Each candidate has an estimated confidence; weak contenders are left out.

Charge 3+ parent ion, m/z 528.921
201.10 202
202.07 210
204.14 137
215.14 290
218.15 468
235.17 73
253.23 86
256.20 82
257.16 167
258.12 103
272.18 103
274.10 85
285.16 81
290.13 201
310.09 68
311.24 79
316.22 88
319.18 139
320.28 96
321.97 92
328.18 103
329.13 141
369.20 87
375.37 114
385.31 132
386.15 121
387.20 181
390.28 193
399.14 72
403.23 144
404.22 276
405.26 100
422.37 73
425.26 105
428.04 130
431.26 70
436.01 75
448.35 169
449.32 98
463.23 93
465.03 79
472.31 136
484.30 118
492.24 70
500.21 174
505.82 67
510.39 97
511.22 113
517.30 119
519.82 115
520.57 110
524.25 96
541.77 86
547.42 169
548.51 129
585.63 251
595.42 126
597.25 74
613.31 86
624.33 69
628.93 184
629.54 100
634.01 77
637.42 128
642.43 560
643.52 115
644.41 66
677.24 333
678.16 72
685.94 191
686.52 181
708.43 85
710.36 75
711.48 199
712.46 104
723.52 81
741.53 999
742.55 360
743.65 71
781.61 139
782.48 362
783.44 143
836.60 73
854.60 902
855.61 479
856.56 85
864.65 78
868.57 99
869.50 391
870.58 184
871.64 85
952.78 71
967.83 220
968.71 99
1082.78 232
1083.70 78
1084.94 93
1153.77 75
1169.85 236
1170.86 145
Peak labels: y2 +AK = 218.15 | y4 +GD = 390.28 | y6 +DH = 642.43 | y6^2+ = 321.97 | y7 +V = 741.53 | y8 +I = 854.60 | y8^2+ = 428.04 | y9 +I = 967.83 | y10 +D = 1082.78 | y11 +S = 1169.85 | y11^2+ = 585.63 | y12^2+ +S = 628.93 | y13^2+ +N = 685.94 | b2 +DV = 215.14 | b9^2+ = 472.31 | y5-NH3 = 510.39 | y6-H2O = 624.33 | y8-H2O = 836.60 | b3-H2O = 311.24 | y6 13C = 643.52 | y7 13C = 742.55 | y8 13C = 855.61 | y9 13C = 968.71 | y10 13C = 1083.70 | y11 13C = 1170.86
Best hit: DVNSSDIIVDHGDAK
Posterior probability: 99%
PTMs: none; Calculated monoisotopic mass: 1583.7427 Da; Cleavages seen: 10 of 14

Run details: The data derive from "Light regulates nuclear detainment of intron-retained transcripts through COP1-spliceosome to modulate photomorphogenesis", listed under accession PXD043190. The sample was prepared from Arabidopsis thaliana. Sample conditions: genotype: DCS4 overexpression (Flag tag); treatment: immunoprecipitation bait DCS4 (Flag tag). Protein cleavage by trypsin. Acquired on Orbitrap Fusion with HCD. The fragment scans are low resolution (about ±0.5 m/z).